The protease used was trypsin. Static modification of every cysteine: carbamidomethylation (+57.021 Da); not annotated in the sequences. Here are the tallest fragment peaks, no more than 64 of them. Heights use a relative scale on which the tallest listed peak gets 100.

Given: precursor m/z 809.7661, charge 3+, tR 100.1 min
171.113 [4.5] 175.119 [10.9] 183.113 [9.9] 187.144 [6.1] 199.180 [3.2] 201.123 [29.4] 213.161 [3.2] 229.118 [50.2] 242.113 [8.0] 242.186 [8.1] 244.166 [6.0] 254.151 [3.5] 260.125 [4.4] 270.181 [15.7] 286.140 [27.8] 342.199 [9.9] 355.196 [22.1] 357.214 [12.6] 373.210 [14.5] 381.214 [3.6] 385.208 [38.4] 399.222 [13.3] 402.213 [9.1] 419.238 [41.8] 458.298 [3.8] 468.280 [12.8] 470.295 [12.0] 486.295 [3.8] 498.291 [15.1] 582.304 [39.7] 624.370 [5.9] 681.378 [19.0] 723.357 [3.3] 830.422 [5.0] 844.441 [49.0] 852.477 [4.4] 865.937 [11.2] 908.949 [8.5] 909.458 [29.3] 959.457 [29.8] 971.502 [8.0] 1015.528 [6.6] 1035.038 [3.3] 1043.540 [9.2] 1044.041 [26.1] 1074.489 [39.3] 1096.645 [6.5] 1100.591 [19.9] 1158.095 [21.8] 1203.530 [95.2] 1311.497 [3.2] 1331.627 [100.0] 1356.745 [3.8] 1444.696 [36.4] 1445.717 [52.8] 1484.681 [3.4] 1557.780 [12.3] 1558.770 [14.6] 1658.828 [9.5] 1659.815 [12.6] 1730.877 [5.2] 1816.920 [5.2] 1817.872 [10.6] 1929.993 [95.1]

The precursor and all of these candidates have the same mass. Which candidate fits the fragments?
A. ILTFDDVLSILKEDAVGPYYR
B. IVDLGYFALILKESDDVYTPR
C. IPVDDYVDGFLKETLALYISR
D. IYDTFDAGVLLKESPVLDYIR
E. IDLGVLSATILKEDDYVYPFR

Final answer: E, IDLGVLSATILKEDDYVYPFR. Matched fragment ions of the b and y series: 1 for A, 4 for B, 1 for C, 1 for D and 21 for E.

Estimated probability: 0.99
Peaks accounted for: 171.113 internal LG; 175.119 y1; 201.123 a2; 213.161 internal VL; 229.118 b2; 242.113 internal SAT-H2O; 242.186 internal LK; 260.125 internal SAT; 270.181 internal LGV; 286.140 internal DLG; 342.199 b3; 357.214 internal GVLS; 373.210 internal LSAT; 381.214 b4-H2O; 385.208 internal DLGV; 399.222 b4; 402.213 y3-NH3; 419.238 y3; 470.295 a5; 498.291 b5; 582.304 y4; 681.378 y5; 844.441 y6; 852.477 b9-H2O; 908.949 y15^2+; 959.457 y7; 1035.038 y18-NH3^2+; 1043.540 y18^2+; 1074.489 y8; 1096.645 b11; 1203.530 y9; 1331.627 y10; 1444.696 y11; 1557.780 y12; 1558.770 y12 iso1; 1658.828 y13; 1816.920 y15; 1929.993 y16